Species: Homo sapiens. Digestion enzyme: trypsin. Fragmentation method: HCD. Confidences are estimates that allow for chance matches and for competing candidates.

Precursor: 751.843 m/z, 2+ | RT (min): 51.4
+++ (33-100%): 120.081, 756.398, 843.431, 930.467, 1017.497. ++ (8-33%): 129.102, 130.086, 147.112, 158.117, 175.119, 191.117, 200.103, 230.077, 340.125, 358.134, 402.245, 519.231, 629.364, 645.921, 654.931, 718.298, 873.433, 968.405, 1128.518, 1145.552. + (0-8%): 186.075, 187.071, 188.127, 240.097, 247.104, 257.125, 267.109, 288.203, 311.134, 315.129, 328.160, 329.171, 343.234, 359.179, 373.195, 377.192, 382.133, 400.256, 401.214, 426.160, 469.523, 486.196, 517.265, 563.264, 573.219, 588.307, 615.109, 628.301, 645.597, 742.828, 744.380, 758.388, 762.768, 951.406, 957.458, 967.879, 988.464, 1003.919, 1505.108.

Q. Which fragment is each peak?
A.
mz,ion
175.12,y1
288.20,y2
402.25,y3
517.27,y4
588.31,y5
756.40,y7
843.43,y8
930.47,y9
1017.50,y10
1145.55,y11
230.08,b2
358.13,b3
486.20,b4
573.22,b5
1128.52,y11-NH3
628.30,y12-H2O++
340.13,b3-H2O
968.41,b10-H2O
742.83,precursor-H2O++
187.07,int(AD)
200.10,int(AQ)
257.13,int(QQ)
328.16,int(AQQ)

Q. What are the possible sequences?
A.
#1 (carb)-DAQQSSSPAADNLR, probability 99%

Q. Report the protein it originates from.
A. Ubiquitin conjugation factor E4 A (UBE4A, Q14139), residues 545 to 558.

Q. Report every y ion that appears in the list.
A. y1, y2, y3, y4, y5, y7, y8, y9, y10 and y11.

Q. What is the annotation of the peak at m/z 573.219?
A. Ion b5 is the peak at m/z 573.219: the first 5 residues (DAQQS), charge 1+.